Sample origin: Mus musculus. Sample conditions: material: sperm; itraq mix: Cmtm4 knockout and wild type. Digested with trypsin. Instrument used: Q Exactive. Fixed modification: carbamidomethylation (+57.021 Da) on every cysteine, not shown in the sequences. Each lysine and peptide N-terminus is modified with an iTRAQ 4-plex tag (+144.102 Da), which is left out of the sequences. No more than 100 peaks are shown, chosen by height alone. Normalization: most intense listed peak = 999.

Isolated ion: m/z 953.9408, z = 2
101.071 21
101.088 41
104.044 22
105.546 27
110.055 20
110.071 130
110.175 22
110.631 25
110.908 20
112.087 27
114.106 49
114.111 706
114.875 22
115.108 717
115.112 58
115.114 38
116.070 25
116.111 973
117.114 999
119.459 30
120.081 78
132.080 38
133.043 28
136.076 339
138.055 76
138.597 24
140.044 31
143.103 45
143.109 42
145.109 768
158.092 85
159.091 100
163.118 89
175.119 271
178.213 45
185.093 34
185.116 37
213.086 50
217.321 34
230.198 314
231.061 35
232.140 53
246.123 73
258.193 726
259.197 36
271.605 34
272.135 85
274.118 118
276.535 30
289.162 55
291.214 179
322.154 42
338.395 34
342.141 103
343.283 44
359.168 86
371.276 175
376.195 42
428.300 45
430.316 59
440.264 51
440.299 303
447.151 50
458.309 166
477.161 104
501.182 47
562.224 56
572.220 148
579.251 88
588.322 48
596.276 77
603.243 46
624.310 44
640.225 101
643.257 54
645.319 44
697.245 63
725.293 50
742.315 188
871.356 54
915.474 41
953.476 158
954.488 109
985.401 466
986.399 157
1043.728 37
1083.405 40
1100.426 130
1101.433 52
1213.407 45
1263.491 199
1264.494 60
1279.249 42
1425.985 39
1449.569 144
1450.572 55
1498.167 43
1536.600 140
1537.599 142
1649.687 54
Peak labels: none made
Plausible peptides: unassigned